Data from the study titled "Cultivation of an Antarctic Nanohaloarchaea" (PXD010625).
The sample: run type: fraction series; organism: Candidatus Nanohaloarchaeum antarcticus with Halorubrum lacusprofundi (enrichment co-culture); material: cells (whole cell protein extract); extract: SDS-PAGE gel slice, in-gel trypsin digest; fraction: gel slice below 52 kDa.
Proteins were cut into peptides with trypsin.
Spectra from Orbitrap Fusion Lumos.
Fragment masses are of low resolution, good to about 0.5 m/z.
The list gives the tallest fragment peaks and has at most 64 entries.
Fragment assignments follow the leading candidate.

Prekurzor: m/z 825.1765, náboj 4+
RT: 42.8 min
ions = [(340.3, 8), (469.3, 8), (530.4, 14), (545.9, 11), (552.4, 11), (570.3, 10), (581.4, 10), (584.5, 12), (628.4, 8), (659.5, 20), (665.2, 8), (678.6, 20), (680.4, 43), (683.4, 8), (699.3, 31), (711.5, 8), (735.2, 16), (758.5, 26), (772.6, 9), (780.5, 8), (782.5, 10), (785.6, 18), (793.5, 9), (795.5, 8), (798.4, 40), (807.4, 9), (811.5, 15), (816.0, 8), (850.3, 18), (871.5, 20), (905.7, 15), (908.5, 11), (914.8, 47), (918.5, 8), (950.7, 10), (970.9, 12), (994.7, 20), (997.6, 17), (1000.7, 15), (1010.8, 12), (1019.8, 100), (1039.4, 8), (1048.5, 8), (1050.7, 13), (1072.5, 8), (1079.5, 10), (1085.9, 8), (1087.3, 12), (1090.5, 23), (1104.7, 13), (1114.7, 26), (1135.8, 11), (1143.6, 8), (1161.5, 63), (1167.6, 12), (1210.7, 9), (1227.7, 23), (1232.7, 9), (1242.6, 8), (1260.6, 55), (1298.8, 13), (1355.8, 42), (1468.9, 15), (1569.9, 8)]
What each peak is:
- y5, 530.4
- y6 +E, 659.5
- y7 +V, 758.5
- y8 +L, 871.5
- y10 +NE, 1114.7
- y11 +L, 1227.7
- y12 +A, 1298.8
- y13 +G, 1355.8
- y13++, 678.6
- y14 +L, 1468.9
- y15 +T, 1569.9
- y15++, 785.6
- y16++ +E, 850.3
- y17++ +E, 914.8
- y19++ +PI, 1019.8
- y19+++, 680.4
- y21++ +AV, 1104.7
- b8, 918.5
- b10 +GD, 1090.5
- b10++, 545.9
- b11 +A, 1161.5
- b11++, 581.4
- b12 +V, 1260.6
- y11-NH3, 1210.7
- y17-H2O++, 905.7
- y19-H2O++, 1010.8
- b10-H2O, 1072.5
- b11-H2O, 1143.6
- b12-H2O, 1242.6
- y9 or b19++, 1000.7
Top hit: LGYEPKDDGDAVPIEETLGALNELVEAGKVR
Chance of being right: 99%
Alternatives: none
Elemental formula: C144H233N37O51 | Monoisotopic mass: 3296.6776 Da | Intensity explained: 64% | Bonds covered: 16 of 30 | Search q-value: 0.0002 | Observed mass: 3296.677 Da